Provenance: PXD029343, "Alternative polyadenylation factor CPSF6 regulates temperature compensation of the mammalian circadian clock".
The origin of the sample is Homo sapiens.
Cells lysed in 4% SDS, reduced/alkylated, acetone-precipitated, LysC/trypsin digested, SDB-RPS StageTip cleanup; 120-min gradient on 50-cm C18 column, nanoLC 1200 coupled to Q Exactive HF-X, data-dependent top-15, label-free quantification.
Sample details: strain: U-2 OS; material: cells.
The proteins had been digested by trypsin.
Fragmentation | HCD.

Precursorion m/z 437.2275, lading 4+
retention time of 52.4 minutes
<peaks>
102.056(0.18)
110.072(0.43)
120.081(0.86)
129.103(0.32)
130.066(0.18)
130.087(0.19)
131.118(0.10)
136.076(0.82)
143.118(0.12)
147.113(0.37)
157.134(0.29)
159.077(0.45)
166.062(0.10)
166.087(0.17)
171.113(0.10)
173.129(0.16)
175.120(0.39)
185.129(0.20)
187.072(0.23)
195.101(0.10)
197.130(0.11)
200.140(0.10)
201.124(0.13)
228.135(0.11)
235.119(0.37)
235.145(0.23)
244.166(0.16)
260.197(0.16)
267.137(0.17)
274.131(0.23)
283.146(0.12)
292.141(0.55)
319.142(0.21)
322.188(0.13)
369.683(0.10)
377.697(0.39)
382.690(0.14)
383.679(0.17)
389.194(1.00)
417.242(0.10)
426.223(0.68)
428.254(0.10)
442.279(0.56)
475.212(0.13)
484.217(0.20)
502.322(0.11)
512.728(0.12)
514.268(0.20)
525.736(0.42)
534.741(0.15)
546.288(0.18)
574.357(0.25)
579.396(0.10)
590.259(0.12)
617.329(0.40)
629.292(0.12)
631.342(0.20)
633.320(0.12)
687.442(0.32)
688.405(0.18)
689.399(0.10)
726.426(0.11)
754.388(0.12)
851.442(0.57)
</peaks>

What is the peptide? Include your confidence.
* HPGPPFYVPHAEIER, 0.99

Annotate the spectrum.
175.120: y1, 417.242: y3, 546.288: y4, 617.329: y5, 754.388: y6, 377.697: y6^2+, 851.442: y7, 426.223: y7^2+, 235.119: b2, 292.141: b3, 389.194: b4, 195.101: b4^2+, 633.320: b6, 274.131: b3-H2O, 197.130: VP internal, 102.056: imm E, 110.072: imm H, 120.081: imm F, 136.076: imm Y

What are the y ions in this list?
y1, y3, y4, y5, y6 and y7.

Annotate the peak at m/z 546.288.
m/z 546.288 corresponds to y4, i.e. the last 4 residues (EIER), charge 1+.

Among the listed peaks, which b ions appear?
b2, b3, b4 and b6.

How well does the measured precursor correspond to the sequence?
The error is +7.1 ppm, given a calculated m/z of 437.2244.